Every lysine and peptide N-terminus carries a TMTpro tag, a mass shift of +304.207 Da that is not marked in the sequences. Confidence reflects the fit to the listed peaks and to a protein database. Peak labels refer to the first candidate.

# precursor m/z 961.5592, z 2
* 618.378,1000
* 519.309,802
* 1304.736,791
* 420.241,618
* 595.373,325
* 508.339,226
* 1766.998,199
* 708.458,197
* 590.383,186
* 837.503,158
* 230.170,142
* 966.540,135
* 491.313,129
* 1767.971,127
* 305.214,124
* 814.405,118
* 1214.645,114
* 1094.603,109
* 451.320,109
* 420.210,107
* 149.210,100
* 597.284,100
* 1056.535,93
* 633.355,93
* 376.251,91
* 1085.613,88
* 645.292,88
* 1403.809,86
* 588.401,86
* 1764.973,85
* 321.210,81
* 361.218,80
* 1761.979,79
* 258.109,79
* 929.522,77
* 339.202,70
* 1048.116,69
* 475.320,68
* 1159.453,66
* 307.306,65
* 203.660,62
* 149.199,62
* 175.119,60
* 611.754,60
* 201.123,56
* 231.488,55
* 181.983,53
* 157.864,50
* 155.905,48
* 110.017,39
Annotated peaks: y1 +K = 451.320; y2 +G = 508.339; y3 +S = 595.373; y4 +L = 708.458; y5 +E = 837.503; y6 +E = 966.540; y7 +Q = 1094.603; y9 +PL = 1304.736; y10 +V = 1403.809; b1 +D = 420.241; b2 +V = 519.309; b3 +V = 618.378; b7 = 1085.613; a2 = 491.313; a3 = 590.383; int LS = 201.123; int QE = 258.109; int PLQ = 339.202; int PLQEE = 597.284; tag ion = 305.214
Proposed peptides:
- DVVPLQEELSGK (confidence 99%)
Modifications: only the fixed ones | Chemical formula: C73[13C]14H146N16[15N]4O27 | Explained intensity: 68% | Bonds covered: 10 of 11 | Protein's organism: Mus musculus | Observed mass: 1921.104 Da

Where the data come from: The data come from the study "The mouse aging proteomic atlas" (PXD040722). This sample is of Mus musculus origin. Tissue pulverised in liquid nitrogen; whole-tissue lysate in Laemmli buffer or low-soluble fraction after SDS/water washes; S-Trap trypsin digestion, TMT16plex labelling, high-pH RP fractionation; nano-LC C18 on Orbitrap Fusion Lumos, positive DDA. Sample details: strain: C57BL/6J; genotype: wild type; mixed in run: ages 6, 15, 24 and 30 months. Peptides were produced with trypsin as the protease. Mass spectrometer: Orbitrap Fusion Lumos.